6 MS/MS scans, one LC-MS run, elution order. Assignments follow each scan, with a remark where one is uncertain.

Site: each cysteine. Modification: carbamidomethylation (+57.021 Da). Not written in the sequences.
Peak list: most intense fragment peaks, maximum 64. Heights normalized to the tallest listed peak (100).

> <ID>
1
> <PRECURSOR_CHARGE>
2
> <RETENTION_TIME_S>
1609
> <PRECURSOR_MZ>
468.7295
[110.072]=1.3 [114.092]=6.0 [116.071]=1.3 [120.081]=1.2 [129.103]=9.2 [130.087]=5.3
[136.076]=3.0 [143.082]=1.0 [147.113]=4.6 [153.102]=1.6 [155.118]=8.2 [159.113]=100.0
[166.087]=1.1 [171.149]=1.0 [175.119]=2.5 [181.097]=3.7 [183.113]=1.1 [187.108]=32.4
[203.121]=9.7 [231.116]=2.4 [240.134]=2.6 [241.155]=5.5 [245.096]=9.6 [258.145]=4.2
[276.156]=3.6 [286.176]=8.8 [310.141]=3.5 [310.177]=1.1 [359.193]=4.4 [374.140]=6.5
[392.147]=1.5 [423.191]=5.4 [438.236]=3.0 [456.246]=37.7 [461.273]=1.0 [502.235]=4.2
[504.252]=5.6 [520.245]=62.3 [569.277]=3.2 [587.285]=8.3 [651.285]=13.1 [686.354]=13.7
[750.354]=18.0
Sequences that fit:
  SVVMPM(ox)EK (confidence 0.99)
Molecular formula: C39H69N9O13S2 | Precursor error: -1.3 ppm | Share of listed intensity explained: 86% | Protein match: Rab GTPase-binding effector protein 1 (RABEP1, Q15276)
Peak identities: 159.113 a2, 520.245 y4, 456.246 y4-CH4SO, 187.108 b2, 750.354 y6, 686.354 y6-CH4SO, 651.285 y5, 203.121 internal VM-CO, 245.096 internal PM(ox), 129.103 y1-H2O, 286.176 b3, 587.285 y5-CH4SO, 374.140 internal PM(ox)E, 423.191 y3, 130.087 y1-NH3, 147.113 y1, 359.193 y3-CH4SO, 502.235 y4-H2O, 258.145 y2-H2O, 276.156 y2, 231.116 internal VM

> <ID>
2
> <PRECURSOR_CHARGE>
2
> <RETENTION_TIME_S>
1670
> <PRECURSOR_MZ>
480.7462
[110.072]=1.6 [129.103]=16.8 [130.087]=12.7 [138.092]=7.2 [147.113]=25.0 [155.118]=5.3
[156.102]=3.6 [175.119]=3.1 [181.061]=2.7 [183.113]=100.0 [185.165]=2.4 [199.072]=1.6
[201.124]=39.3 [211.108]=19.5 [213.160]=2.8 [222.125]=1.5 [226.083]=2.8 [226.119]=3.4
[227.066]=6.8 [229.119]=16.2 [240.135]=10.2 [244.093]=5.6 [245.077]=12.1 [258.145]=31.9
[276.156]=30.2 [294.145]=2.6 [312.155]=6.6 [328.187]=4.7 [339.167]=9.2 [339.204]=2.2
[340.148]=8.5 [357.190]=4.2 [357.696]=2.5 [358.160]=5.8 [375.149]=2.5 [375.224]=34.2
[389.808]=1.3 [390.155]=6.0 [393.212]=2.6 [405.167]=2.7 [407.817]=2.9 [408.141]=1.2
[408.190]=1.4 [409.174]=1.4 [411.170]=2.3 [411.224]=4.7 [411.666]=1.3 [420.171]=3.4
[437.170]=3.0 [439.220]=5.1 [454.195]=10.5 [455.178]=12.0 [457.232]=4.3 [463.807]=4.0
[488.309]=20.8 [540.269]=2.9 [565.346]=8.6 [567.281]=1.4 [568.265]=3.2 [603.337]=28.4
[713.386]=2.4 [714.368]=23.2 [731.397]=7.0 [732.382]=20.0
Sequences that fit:
  EVQ(deam)DIVEK (confidence 0.75)
  EVQDIVEK picked at isotope +1 (confidence 0.25)
A deamidated peptide is hard to tell from a heavier isotope of the unmodified one.
Protein match: Rab5 GDP/GTP exchange factor (RABGEF1, Q9UJ41)
Peak identities, assuming the first: 201.124 a2, 375.224 y3, 258.145 y2-H2O, 276.156 y2, 603.337 y5, 147.113 y1, 714.368 y6-H2O, 488.309 y4, 732.382 y6, 211.108 b2-H2O, 129.103 y1-H2O, 229.119 b2, 130.087 y1-NH3, 245.077 internal Q(deam)D, 455.178 b4-H2O, 340.148 b3-H2O, 358.160 b3, 328.187 internal DIV, 457.232 internal VQ(deam)DI, 568.265 b5-H2O, 213.160 internal IV, 185.165 internal IV-CO

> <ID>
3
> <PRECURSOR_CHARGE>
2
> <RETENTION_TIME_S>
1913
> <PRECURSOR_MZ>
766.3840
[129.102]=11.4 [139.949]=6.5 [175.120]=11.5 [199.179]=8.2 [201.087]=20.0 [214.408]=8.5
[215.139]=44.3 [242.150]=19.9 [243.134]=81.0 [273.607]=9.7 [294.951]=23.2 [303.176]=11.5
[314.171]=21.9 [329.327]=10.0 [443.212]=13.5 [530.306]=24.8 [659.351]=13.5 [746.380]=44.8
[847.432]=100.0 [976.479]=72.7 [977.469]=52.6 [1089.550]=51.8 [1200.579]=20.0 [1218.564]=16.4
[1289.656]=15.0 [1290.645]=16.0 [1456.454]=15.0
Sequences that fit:
  LQ(deam)AELETSEQVQR (confidence 0.99)
Molecular formula: C63H106N18O26 | Precursor error: +0.6 ppm | Share of listed intensity explained: 73% | Protein match: Rab GTPase-binding effector protein 2 (RABEP2, Q9H5N1)
Peak identities: 847.432 y7, 243.134 b2, 976.479 y8, 1089.550 y9, 746.380 y6, 215.139 a2, 530.306 y4, 314.171 b3, 201.087 internal Q(deam)A, 1200.579 y10-H2O, 1289.656 y11, 443.212 b4, 659.351 y5, 175.120 y1, 303.176 y2

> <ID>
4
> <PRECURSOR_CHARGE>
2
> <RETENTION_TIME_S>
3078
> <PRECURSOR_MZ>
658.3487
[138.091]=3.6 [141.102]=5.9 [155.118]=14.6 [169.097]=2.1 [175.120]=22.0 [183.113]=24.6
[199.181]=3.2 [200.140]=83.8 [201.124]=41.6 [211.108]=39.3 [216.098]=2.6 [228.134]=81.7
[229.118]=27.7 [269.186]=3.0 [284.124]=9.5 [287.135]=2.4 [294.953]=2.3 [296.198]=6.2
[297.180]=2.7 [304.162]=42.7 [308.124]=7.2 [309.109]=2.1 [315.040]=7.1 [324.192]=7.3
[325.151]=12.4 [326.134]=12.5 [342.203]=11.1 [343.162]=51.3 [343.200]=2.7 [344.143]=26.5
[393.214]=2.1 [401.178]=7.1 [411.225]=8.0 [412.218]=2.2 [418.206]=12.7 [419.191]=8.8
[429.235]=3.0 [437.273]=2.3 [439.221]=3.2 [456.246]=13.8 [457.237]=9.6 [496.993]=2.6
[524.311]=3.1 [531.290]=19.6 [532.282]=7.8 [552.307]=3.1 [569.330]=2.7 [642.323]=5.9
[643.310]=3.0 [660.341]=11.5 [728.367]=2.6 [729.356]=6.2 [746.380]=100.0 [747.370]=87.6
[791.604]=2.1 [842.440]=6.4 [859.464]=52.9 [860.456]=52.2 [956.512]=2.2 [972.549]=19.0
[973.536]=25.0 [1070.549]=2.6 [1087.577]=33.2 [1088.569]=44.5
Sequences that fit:
  NLDLLSQ(deam)LNER (confidence 0.75)
  NLDLLSQLN(deam)ER (confidence 0.20)
These differ only in where the modification sits.
Protein match: Rab5 GDP/GTP exchange factor (RABGEF1, Q9UJ41)
Peak identities, assuming the first: 747.370 y6, 200.140 a2, 228.134 b2, 860.456 y7, 343.162 b3, 1088.569 y9, 304.162 y2, 201.124 internal LS, 211.108 b2-NH3, 229.118 internal LD, 973.536 y8, 183.113 internal LS-H2O, 175.120 y1, 531.290 y4, 456.246 b4, 418.206 y3, 326.134 b3-NH3, 325.151 b3-H2O, 660.341 y5, 342.203 internal LDL, 401.178 y3-NH3, 842.440 y7-H2O, 729.356 y6-H2O, 642.323 y5-H2O, 439.221 b4-NH3, 552.307 b5-NH3, 643.310 y5-NH3, 429.235 internal DLLS, 569.330 b5, 1070.549 y9-H2O, 287.135 y2-NH3, 956.512 y8-NH3

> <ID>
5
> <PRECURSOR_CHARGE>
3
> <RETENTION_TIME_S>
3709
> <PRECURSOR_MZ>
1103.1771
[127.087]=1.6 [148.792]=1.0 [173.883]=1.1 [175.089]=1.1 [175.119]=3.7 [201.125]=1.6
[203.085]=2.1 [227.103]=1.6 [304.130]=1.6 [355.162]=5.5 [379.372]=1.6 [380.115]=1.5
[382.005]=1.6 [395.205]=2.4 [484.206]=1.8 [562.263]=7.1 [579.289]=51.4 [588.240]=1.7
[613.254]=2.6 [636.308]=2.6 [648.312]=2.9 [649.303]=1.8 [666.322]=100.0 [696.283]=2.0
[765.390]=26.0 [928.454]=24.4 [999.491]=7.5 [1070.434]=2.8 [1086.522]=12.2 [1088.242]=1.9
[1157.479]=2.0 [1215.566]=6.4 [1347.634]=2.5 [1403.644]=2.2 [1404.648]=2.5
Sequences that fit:
  AMTPEQEETASLLSSVTQGMESAYVSPSGYR picked at isotope +1 (confidence 0.90)
Molecular formula: C139H220N36O53S2 | Share of listed intensity explained: 89% | Protein match: Rab GTPase-binding effector protein 1 (RABEP1, Q15276)
Peak identities: 666.322 y6, 579.289 y5, 765.390 y7, 928.454 y8, 1086.522 y10, 999.491 y9, 562.263 y5-NH3, 1215.566 y11, 355.162 internal PEQ, 175.119 y1, 648.312 y6-H2O, 395.205 y3, 203.085 b2, 1157.479 b11-H2O, 484.206 internal PEQE, 227.103 internal PE, 304.130 b3, 201.125 internal SL, 175.089 a2

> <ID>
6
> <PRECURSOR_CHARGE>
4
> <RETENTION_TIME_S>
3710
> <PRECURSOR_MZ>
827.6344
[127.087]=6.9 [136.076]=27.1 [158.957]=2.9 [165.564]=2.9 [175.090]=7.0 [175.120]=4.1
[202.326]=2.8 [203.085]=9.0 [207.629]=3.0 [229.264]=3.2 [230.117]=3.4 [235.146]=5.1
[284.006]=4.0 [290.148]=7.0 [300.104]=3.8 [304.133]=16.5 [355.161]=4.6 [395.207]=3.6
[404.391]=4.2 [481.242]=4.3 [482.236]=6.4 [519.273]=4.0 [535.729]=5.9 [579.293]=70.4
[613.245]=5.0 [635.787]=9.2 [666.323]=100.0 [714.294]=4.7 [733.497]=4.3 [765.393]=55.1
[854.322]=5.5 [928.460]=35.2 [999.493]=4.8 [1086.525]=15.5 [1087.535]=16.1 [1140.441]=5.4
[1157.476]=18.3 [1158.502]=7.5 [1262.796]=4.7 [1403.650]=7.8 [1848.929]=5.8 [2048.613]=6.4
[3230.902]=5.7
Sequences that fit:
  AMTPEQEETASLLSSVTQGMESAYVSPSGYR picked at isotope +1 (confidence 0.90)
Molecular formula: C139H220N36O53S2 | Share of listed intensity explained: 79% | Protein match: Rab GTPase-binding effector protein 1 (RABEP1, Q15276)
Peak identities: 666.323 y6, 579.293 y5, 765.393 y7, 928.460 y8, 136.076 imm(Y), 1157.476 b11-H2O, 304.133 b3, 1087.535 y10 13C, 1086.525 y10, 203.085 b2, 1403.650 y13, 175.090 a2, 290.148 y5++, 482.236 y4, 613.245 internal PEQEE, 999.493 y9, 714.294 internal PEQEET, 355.161 internal PEQ, 175.120 y1, 395.207 y3

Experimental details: Source organism: Homo sapiens. The peptides result from digestion with trypsin. Method used for fragmentation: HCD.